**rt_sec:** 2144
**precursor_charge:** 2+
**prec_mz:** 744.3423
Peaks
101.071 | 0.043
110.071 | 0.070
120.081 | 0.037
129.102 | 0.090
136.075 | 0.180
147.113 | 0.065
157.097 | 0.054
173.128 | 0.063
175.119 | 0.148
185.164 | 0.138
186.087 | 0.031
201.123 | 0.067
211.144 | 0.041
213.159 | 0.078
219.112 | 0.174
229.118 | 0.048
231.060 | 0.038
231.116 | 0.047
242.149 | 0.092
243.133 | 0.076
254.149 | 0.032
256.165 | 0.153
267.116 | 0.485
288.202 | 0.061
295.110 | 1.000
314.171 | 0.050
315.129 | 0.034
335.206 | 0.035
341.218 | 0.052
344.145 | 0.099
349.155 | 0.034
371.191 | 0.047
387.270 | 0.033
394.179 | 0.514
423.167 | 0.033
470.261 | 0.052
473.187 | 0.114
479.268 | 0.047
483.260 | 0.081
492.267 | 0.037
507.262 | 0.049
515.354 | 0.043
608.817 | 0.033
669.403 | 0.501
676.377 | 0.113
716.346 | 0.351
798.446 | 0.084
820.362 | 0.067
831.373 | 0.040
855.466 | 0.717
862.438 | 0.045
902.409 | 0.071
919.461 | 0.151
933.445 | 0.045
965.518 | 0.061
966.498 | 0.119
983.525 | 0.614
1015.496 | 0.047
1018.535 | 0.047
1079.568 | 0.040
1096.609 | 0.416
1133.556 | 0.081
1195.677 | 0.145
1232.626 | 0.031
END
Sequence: DDLEIADPGSNWR, 90%
Bond coverage: 7 of 12
Protein: Probable transmembrane GTPase FZO-like, chloroplastic (FZL, Q1KPV0)
Protein positions: 539-551
Taxon: Arabidopsis thaliana
Precursor neutral mass: 1486.670 Da
Order taken from the database: P8-W12
Annotation: y(1) = 175.12; b(2) = 231.06; b(3) = 344.15; b(4) = 473.19; y(6) = 716.35; y(7) = 831.37; y(8) = 902.41; y(9) = 1015.50
Likely co-fragmented peptide: GVVVDVGGEPGYAIR (2+, m/z 744.40): b(2) = 157.10; b(3) = 256.17; y(2) = 288.20; b(5) = 470.26; y(6) = 676.38; y(8) = 862.44; y(9) = 919.46; y(10) = 1018.54; y(11) = 1133.56; y(12) = 1232.63

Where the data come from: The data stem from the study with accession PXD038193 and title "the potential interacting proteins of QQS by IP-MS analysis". Sample species: Arabidopsis thaliana. Sample details: material: anthers; time: flower stage 12-15; genotype: QQS overexpression (35S:QQS-GFP); extract: anti-GFP immunoprecipitation. Digestion protease: trypsin. Acquired on LTQ with HCD.